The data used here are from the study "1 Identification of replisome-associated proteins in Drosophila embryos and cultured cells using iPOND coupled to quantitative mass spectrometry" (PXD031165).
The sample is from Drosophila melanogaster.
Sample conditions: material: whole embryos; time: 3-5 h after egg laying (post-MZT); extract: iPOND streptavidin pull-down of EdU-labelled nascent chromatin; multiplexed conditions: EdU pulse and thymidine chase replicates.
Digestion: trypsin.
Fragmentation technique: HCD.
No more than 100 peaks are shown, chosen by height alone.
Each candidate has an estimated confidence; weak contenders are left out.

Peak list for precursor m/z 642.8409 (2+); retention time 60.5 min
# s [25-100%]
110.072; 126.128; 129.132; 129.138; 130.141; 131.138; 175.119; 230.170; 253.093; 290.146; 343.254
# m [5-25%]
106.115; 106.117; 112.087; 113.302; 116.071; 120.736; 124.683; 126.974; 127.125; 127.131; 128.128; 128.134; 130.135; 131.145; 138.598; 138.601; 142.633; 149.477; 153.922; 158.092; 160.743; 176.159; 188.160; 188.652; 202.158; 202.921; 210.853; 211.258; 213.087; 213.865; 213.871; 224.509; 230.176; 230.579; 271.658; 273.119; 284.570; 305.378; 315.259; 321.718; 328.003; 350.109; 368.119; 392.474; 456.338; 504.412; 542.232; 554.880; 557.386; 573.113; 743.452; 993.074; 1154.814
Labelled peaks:
y1 175.119
y2 290.146
y4 542.232
b1 343.254
b2 456.338
b3 557.386
b5 743.452
y1-NH3 158.092
y2-NH3 273.119
a1 315.259
DH internal 253.093
DHD internal 368.119
immonium H 110.072
immonium R-NH3 112.087
whole tag 230.170
reporter ion 126.128
reporter ion 127.125
reporter ion 127.131
reporter ion 128.128
reporter ion 128.134
reporter ion 129.132
reporter ion 129.138
reporter ion 130.135
reporter ion 130.141
reporter ion 131.138
reporter ion 131.145
Assignment: [+229.1629]-ILTADHDDR
Probability correct: 0.99
Calculated monoisotopic mass: 1283.6673 Da | Share of listed intensity explained: 73% | Bond coverage: 6 of 8 | Neutral mass: 1283.667 Da | Order not fixed by the main ion series: A4-D5, H6-D7